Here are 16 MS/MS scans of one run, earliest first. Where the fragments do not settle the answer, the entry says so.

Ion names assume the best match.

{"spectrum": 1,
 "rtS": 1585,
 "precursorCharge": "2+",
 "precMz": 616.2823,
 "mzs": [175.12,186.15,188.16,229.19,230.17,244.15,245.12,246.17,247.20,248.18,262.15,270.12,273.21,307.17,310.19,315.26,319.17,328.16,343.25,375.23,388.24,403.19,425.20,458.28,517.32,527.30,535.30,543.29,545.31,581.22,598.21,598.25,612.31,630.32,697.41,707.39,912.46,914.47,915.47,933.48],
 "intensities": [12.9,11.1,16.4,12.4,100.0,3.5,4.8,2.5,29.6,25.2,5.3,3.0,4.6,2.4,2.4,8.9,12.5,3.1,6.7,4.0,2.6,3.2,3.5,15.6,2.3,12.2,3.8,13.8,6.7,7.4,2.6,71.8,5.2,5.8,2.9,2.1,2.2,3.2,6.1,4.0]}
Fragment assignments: {"175.12": "y1 +R", "262.15": "y2 +S", "343.25": "b1 +(+229.16)-L", "458.28": "b2 +D", "245.12": "y2-NH3", "543.29": "y5-CH4SO", "527.30": "b3-H3PO4", "315.26": "a1", "230.17": "intact tag"}
Candidates, best first:
#1 (+229.16)-LDS(+79.97)PTM(+15.99)SR: tentative
#2 (+229.16)-LDSPT(+79.97)M(+15.99)SR: tentative

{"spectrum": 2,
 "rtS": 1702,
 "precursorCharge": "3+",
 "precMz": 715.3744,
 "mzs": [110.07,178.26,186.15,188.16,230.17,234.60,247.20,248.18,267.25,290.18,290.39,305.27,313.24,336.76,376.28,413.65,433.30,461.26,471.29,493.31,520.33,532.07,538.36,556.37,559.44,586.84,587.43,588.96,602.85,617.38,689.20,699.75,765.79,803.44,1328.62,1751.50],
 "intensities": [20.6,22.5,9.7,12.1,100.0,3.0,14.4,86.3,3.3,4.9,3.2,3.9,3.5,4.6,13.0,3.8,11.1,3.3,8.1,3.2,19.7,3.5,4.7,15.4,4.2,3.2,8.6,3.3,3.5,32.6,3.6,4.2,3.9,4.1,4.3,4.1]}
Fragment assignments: {"376.28": "y1 +K(+229.16)", "433.30": "y2 +G", "520.33": "y3 +S", "617.38": "y4 +P", "803.44": "y6 +GE", "587.43": "b1 +(+229.16)-K(+229.16)", "493.31": "b5-H3PO4++", "559.44": "a1", "230.17": "intact tag"}
Candidates, best first:
#1 (+229.16)-K(+229.16)LTS(+79.97)DEEGEPSGK(+229.16): fair
#2 (+229.16)-K(+229.16)LT(+79.97)SDEEGEPSGK(+229.16): speculative

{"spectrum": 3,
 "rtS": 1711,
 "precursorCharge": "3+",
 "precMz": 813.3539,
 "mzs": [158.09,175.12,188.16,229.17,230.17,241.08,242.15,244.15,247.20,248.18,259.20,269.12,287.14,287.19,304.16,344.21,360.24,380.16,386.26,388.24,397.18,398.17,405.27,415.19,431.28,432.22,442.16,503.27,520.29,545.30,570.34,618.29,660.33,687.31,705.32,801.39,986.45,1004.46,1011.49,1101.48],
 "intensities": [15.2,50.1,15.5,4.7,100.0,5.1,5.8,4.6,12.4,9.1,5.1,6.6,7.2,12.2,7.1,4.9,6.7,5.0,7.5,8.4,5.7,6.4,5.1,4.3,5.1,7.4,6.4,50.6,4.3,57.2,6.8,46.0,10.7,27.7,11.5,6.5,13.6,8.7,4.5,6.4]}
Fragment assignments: {"175.12": "y1 +R", "304.16": "y2 +E", "432.22": "y3 +Q", "545.30": "y4 +L", "660.33": "y5 +D", "287.19": "b1 +(+229.16)-G", "388.24": "b2 +T", "503.27": "b3 +D", "618.29": "b4 +D", "158.09": "y1-NH3", "287.14": "y2-NH3", "415.19": "y3-NH3", "986.45": "y8-H3PO4", "1101.48": "y9-H3PO4", "687.31": "b5-H3PO4", "259.20": "a1", "360.24": "a2", "242.15": "int LQ", "570.34": "int PK(+229.16)D", "230.17": "intact tag"}
Candidates, best first:
#1 (+229.16)-GTDDS(+79.97)PK(+229.16)DS(+79.97)QEDLQER: firm
Formula: C87[13C]8H156N24[15N]2O44P2; Stretches of unproven order: S5-E11

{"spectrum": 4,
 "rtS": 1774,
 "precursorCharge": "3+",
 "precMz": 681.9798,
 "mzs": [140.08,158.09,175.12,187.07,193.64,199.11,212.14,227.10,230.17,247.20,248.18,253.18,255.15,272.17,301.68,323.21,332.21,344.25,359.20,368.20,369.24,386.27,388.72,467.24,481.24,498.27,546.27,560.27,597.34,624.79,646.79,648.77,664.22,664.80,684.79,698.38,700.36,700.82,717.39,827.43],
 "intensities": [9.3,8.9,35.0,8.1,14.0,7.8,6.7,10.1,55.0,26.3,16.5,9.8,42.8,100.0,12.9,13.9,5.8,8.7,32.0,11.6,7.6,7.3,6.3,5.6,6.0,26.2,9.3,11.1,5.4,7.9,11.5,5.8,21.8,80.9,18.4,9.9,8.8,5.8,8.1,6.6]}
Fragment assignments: {"175.12": "y1 +R", "272.17": "y2 +P", "498.27": "y4 +PE", "597.34": "y5 +V", "698.38": "y6 +T", "827.43": "y7 +E", "386.27": "b1 +(+229.16)-R", "193.64": "b1++", "158.09": "y1-NH3", "255.15": "y2-NH3", "481.24": "y4-NH3", "301.68": "b3-H3PO4++", "717.39": "b4-H3PO4", "359.20": "b4-H3PO4++", "467.24": "b6-H3PO4++", "560.27": "b8-H3PO4++", "624.79": "b9-H3PO4++", "187.07": "int EG", "199.11": "int PE-CO", "227.10": "int PE", "230.17": "intact tag"}
Candidates, best first:
#1 (+229.16)-RFS(+79.97)DSEGEETVPEPR: firm
Formula: C80[13C]4H132N22[15N]O34P; Stretches of unproven order: F2-E8, P12-E13

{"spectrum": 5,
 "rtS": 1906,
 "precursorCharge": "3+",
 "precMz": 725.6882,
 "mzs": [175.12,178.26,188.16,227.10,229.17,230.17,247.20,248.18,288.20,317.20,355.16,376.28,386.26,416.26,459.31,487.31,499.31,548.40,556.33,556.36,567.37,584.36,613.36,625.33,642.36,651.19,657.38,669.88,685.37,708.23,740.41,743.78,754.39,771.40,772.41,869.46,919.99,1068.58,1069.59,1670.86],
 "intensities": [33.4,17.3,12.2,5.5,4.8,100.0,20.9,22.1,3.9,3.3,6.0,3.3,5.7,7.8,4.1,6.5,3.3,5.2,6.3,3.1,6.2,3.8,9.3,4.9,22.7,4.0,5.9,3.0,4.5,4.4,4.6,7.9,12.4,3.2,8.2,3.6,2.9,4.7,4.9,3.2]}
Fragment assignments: {"175.12": "y1 +R", "288.20": "y2 +L", "416.26": "y3 +Q", "642.36": "y5 +PE", "771.40": "y6 +E", "613.36": "y8++ +PK(+229.16)", "487.31": "b2 +(+42.01)-SK(+229.16)", "625.33": "y5-NH3", "556.33": "b3-H3PO4", "685.37": "b4-H3PO4", "459.31": "a2", "355.16": "int PEQ", "584.36": "int PK(+229.16)E", "230.17": "intact tag"}
Candidates, best first:
#1 (+42.01)-SK(+229.16)S(+79.97)ES(+79.97)PK(+229.16)EPEQLR: good
Formula: C81[13C]8H151N21[15N]2O35P2; Stretches of unproven order: S1-K2, S3-S5, P6-K7, P9-E10

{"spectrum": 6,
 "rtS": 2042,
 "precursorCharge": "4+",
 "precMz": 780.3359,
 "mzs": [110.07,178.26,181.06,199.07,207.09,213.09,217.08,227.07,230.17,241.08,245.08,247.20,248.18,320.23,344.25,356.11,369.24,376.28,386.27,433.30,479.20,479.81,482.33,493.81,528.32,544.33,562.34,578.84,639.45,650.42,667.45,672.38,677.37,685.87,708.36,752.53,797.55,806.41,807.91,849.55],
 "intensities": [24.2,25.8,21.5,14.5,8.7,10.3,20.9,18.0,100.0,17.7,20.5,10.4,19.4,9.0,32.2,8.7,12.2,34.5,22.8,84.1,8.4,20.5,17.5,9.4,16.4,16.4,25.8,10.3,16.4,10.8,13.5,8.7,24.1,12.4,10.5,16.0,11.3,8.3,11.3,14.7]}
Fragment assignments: {"376.28": "y1 +K(+229.16)", "433.30": "y2 +G", "562.34": "y3 +E", "677.37": "y4 +D", "806.41": "y5 +E", "386.27": "b1 +(+229.16)-R", "667.45": "b4 +LPA", "544.33": "y3-H2O", "482.33": "b2-NH3", "650.42": "b4-NH3", "849.55": "b6-H3PO4", "493.81": "b7-H3PO4++", "639.45": "a4", "110.07": "imm H", "230.17": "intact tag"}
Candidates, best first:
#1 (+229.16)-RLPALS(+79.97)HS(+79.97)EGEEDEDEEEDEGK(+229.16): good
Formula: C116[13C]8H196N30[15N]2O57P2; Stretches of unproven order: L2-A4, L5-E17

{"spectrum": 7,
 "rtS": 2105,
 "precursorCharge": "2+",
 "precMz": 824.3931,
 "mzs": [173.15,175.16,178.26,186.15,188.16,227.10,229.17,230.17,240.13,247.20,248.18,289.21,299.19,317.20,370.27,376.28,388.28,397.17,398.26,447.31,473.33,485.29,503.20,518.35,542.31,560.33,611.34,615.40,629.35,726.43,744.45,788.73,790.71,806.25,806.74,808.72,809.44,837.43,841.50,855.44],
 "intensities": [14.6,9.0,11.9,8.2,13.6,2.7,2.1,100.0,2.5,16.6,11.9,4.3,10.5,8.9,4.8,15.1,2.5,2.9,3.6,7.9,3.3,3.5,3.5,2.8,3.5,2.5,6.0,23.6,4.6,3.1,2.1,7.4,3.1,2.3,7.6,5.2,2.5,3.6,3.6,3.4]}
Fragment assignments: {"376.28": "y1 +K(+229.16)", "447.31": "y2 +A", "518.35": "y3 +A", "615.40": "y4 +P", "744.45": "y5 +E", "841.50": "y6 +P", "397.17": "b1 +(+229.16)-S(+79.97)", "726.43": "y5-H2O", "398.26": "b2-H3PO4", "485.29": "b3-H3PO4", "542.31": "b4-H3PO4", "240.13": "int PAA", "230.17": "intact tag"}
Candidates, best first:
#1 (+229.16)-S(+79.97)VSGS(+79.97)PEPAAK(+229.16): fair
#2 (+229.16)-SVS(+79.97)GS(+79.97)PEPAAK(+229.16): speculative

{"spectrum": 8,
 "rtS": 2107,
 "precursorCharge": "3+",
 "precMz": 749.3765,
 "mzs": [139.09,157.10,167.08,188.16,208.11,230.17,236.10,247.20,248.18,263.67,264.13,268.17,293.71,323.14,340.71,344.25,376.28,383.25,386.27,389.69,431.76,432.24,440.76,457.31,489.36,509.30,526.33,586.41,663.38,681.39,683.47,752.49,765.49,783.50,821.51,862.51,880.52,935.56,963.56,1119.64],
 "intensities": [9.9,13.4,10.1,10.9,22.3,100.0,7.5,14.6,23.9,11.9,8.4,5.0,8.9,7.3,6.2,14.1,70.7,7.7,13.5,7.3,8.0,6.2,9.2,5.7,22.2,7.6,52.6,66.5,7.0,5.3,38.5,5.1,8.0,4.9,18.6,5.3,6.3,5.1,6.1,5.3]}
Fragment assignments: {"376.28": "y1 +K(+229.16)", "489.36": "y2 +I", "586.41": "y3 +P", "293.71": "y3++", "683.47": "y4 +P", "386.27": "b1 +(+229.16)-R", "457.31": "b2 +A", "389.69": "b5++ +S(+79.97)PG", "752.49": "y5-H3PO4", "526.33": "b3-H3PO4", "263.67": "b3-H3PO4++", "340.71": "b5-H3PO4++", "880.52": "b7-H3PO4", "440.76": "b7-H3PO4++", "268.17": "int PGL", "230.17": "intact tag"}
Candidates, best first:
#1 (+229.16)-RAS(+79.97)PGLSM(+15.99)PSSS(+79.97)PPIK(+229.16): fair
#2 (+229.16)-RAS(+79.97)PGLSM(+15.99)PSS(+79.97)SPPIK(+229.16): speculative
#3 (+229.16)-RAS(+79.97)PGLSM(+15.99)PS(+79.97)SSPPIK(+229.16): speculative

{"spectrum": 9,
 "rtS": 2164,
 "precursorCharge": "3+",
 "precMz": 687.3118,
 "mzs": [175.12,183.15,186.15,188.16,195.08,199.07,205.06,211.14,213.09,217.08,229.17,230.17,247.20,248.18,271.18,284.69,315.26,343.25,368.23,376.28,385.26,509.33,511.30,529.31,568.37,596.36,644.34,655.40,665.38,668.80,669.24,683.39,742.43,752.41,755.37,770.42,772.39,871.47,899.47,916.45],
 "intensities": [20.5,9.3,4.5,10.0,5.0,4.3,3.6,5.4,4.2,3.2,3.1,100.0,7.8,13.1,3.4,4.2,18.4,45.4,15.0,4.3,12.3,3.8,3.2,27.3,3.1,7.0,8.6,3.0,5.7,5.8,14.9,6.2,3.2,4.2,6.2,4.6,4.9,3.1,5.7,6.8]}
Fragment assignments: {"175.12": "y1 +R", "385.26": "y3 +PL", "529.31": "y5 +GS", "644.34": "y6 +D", "772.39": "y7 +Q", "916.45": "y9 +GS", "343.25": "b1 +(+229.16)-L", "271.18": "y2-NH3", "368.23": "y3-NH3", "511.30": "y5-H2O", "755.37": "y7-NH3", "509.33": "b3-H3PO4", "596.36": "b4-H3PO4", "683.39": "b5-H3PO4", "770.42": "b6-H3PO4", "899.47": "b7-H3PO4", "315.26": "a1", "183.15": "int PL-CO", "199.07": "int SE-H2O", "205.06": "int M(+15.99)G", "211.14": "int PL", "217.08": "int SE", "230.17": "intact tag"}
Candidates, best first:
#1 (+229.16)-LPS(+79.97)SSSEM(+15.99)GSQDGSPLR: tentative
#2 (+229.16)-LPSS(+79.97)SSEM(+15.99)GSQDGSPLR: speculative
#3 (+229.16)-LPSSS(+79.97)SEM(+15.99)GSQDGSPLR: speculative
#4 (+229.16)-LPSSSS(+79.97)EM(+15.99)GSQDGSPLR: speculative

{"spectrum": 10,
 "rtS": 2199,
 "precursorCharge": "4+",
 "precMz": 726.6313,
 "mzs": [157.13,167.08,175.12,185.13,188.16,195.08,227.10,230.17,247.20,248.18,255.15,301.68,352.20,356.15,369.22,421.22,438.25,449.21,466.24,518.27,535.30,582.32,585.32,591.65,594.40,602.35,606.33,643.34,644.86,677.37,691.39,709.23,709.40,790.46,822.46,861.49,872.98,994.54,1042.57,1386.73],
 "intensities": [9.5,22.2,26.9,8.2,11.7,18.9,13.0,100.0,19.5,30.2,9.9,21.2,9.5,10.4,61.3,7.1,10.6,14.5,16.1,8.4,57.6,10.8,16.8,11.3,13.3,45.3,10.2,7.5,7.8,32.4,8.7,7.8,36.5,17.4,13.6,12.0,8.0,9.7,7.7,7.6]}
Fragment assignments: {"175.12": "y1 +R", "369.22": "y3 +PP", "602.35": "b3 +(+229.16)-TRD", "301.68": "b3++", "709.40": "b11++", "822.46": "b13++ +PE", "591.65": "b14+++ +E", "255.15": "y2-NH3", "352.20": "y3-NH3", "438.25": "y4-H3PO4", "535.30": "y5-H3PO4", "606.33": "y6-H3PO4", "677.37": "y7-H3PO4", "790.46": "y8-H3PO4", "861.49": "y9-H3PO4", "585.32": "b3-NH3", "157.13": "int AL-CO", "185.13": "int AL", "227.10": "int PE", "356.15": "int PEE", "230.17": "intact tag"}
Candidates, best first:
#1 (+229.16)-TRDPTPRPPGLPEEATALAAPS(+79.97)PPR: firm
Formula: C121[13C]4H205N35[15N]O41P; Stretches of unproven order: T1-D3, P4-L11, P12-E13, A15-S22

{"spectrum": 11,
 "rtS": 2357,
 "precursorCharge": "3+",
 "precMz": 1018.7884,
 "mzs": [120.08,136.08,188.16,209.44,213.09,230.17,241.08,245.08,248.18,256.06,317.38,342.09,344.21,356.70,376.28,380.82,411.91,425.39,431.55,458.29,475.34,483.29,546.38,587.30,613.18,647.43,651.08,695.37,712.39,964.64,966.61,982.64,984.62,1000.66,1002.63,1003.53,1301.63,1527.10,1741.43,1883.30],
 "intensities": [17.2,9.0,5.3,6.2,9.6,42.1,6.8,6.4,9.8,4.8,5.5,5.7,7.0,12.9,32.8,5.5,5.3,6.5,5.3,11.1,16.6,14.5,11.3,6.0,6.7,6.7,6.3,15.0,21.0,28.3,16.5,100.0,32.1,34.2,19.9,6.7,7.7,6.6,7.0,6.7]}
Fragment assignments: {"376.28": "y1 +K(+229.16)", "475.34": "y2 +V", "546.38": "y3 +A", "647.43": "y4 +T", "344.21": "b1 +(+229.16)-N", "712.39": "b4 +RPD", "356.70": "b4++", "483.29": "b2-NH3", "695.37": "b4-NH3", "1301.63": "b9-H3PO4", "120.08": "imm F", "136.08": "imm Y", "230.17": "intact tag"}
Candidates, best first:
#1 (+229.16)-NRPDYVS(+79.97)EEEEDDEDFETAVK(+229.16): good
Formula: C121[13C]8H195N28[15N]2O53P; Stretches of unproven order: R2-D4, Y5-E17

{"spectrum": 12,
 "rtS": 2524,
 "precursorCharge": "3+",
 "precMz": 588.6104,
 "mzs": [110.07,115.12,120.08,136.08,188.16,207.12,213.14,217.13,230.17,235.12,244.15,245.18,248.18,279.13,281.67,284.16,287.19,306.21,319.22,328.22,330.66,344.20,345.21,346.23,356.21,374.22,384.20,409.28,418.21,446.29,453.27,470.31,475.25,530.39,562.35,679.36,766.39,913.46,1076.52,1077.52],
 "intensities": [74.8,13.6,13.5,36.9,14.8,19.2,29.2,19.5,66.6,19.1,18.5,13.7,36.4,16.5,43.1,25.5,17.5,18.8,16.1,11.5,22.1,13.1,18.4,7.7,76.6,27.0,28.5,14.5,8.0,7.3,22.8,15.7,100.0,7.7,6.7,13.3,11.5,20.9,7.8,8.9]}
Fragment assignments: {"279.13": "y2 +PY", "679.36": "y5 +PFR", "766.39": "y6 +S", "913.46": "y7 +F", "1076.52": "y8 +Y", "287.19": "b1 +(+229.16)-G", "418.21": "y3-NH3", "356.21": "b2-H3PO4", "453.27": "b3-H3PO4", "110.07": "imm H", "120.08": "imm F", "136.08": "imm Y", "230.17": "intact tag", "1077.52": "y8 isotope"}
Candidates, best first:
#1 (+229.16)-GS(+79.97)PHYFSPFRPY: good
#2 (+229.16)-GSPHY(+79.97)FSPFRPY: speculative
Formula: C79[13C]4H112N18[15N]O22P; Stretches of unproven order: S2-H4, P8-R10, P11-Y12

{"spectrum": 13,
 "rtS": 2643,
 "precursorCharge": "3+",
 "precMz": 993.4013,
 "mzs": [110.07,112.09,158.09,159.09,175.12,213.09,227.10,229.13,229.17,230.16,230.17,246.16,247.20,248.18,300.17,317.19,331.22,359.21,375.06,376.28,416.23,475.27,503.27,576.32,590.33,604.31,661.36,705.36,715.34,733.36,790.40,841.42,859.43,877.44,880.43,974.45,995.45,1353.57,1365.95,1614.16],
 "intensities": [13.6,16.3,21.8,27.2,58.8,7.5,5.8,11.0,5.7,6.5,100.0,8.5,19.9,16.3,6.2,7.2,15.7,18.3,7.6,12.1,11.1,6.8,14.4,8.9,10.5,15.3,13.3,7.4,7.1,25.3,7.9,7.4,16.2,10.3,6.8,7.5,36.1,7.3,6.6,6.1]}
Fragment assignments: {"175.12": "y1 +R", "246.16": "y2 +A", "317.19": "y3 +A", "590.33": "y6 +SSV", "661.36": "y7 +A", "790.40": "y8 +E", "359.21": "b1 +(+229.16)-E", "416.23": "b2 +G", "503.27": "b3 +S", "604.31": "b4 +T", "733.36": "b5 +E", "880.43": "b6 +F", "995.45": "b7 +D", "1353.57": "b10 +WGD", "158.09": "y1-NH3", "229.13": "y2-NH3", "300.17": "y3-NH3", "859.43": "y9-H3PO4", "974.45": "y10-H3PO4", "715.34": "b5-H2O", "331.22": "a1", "475.27": "a3", "576.32": "a4", "705.36": "a5", "112.09": "imm R-NH3", "159.09": "imm W", "230.17": "intact tag"}
Candidates, best first:
#1 (+229.16)-EGSTEFDWGDETS(+79.97)RDS(+79.97)EASSVAAR: tentative
#2 (+229.16)-EGSTEFDWGDET(+79.97)SRDS(+79.97)EASSVAAR: speculative
#3 (+229.16)-EGSTEFDWGDET(+79.97)S(+79.97)RDSEASSVAAR: speculative

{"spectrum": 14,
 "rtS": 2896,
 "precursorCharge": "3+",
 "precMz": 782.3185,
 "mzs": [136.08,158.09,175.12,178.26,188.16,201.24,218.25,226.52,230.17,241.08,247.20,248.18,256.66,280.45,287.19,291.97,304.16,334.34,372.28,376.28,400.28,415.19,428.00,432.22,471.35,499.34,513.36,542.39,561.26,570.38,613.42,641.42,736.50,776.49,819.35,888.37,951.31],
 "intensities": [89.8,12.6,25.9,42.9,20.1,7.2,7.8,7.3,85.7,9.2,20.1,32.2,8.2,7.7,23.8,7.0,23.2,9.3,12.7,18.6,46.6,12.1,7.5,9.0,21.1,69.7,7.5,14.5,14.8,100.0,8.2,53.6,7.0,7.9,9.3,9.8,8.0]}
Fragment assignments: {"175.12": "y1 +R", "304.16": "y2 +E", "432.22": "y3 +Q", "561.26": "y4 +E", "819.35": "y6 +EE", "287.19": "b1 +(+229.16)-G", "400.28": "b2 +L", "499.34": "b3 +V", "570.38": "b4 +A", "641.42": "b5 +A", "158.09": "y1-NH3", "415.19": "y3-NH3", "888.37": "y7-H3PO4", "372.28": "a2", "471.35": "a3", "542.39": "a4", "613.42": "a5", "136.08": "imm Y", "230.17": "intact tag"}
Candidates, best first:
#1 (+229.16)-GLVAAYS(+79.97)GESDS(+79.97)EEEQER: tentative
#2 (+229.16)-GLVAAY(+79.97)SGESDS(+79.97)EEEQER: speculative
#3 (+229.16)-GLVAAYSGES(+79.97)DS(+79.97)EEEQER: speculative
#4 (+229.16)-GLVAAYS(+79.97)GES(+79.97)DSEEEQER: speculative

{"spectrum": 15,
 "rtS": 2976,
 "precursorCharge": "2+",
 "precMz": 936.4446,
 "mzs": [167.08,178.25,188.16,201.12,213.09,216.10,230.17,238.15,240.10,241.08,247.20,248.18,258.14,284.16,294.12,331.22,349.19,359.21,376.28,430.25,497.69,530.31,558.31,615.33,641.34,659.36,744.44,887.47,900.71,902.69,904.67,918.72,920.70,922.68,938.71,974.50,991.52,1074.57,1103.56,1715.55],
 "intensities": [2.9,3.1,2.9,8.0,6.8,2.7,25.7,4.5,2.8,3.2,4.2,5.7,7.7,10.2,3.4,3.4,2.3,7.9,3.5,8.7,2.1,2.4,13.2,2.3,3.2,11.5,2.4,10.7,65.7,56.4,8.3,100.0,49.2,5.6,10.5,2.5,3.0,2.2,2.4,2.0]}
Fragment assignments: {"359.21": "b1 +(+229.16)-E", "430.25": "b2 +A", "558.31": "b3 +Q", "659.36": "b4 +T", "887.47": "b6 +LD", "974.50": "b7 +S", "201.12": "y2-H3PO4", "641.34": "b4-H2O", "331.22": "a1", "530.31": "a3", "230.17": "intact tag"}
Candidates, best first:
#1 (+229.16)-EAQTLDSQIQETS(+79.97)I: fair
#2 (+229.16)-EAQTLDSQIQET(+79.97)SI: speculative

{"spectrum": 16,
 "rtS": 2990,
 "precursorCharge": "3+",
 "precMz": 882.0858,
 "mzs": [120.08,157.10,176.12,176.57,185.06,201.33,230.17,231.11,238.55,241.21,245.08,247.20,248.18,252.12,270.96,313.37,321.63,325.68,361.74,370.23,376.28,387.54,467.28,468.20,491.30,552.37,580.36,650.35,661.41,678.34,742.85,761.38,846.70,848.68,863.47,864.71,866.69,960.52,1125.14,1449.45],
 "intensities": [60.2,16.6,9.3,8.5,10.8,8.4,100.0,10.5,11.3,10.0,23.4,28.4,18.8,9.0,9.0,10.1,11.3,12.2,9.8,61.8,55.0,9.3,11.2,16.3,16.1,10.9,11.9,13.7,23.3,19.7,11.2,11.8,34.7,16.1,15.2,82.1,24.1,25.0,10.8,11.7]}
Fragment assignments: {"376.28": "y1 +K(+229.16)", "491.30": "y2 +D", "661.41": "y4 +GL", "863.47": "y6 +SD", "960.52": "y7 +P", "468.20": "b2 +(+229.16)-AS(+79.97)", "678.34": "b4 +PI", "370.23": "b2-H3PO4", "467.28": "b3-H3PO4", "580.36": "b4-H3PO4", "761.38": "b5-H2O", "650.35": "a4", "120.08": "imm F", "230.17": "intact tag"}
Candidates, best first:
#1 (+229.16)-AS(+79.97)PITNDGEDEFVPSDGLDK(+229.16): good
Formula: C105[13C]8H177N24[15N]2O44P; Stretches of unproven order: A1-S2, P3-I4, T5-V13, S15-D16, G17-L18

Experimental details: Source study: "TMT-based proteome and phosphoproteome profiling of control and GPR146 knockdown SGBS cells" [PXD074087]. The sample analysed here came from Homo sapiens. The study asks how the orphan receptor GPR146 shapes protein abundance and phosphorylation signalling in human SGBS preadipocytes. Control and GPR146 knockdown cells (three replicates each) were multiplexed with TMT6plex and analysed as total proteome input and as TiO2-enriched phosphopeptides, each fractionated by high-pH reversed phase. The sample: strain: SGBS; material: preadipocyte cells; extract: TiO2-enriched phosphopeptides; multiplexed conditions: control and GPR146 knockdown, 3 replicates each. The protein sample was treated with trypsin for digestion. Mass spectrometer: Orbitrap Fusion Lumos. Fragmentation method: HCD.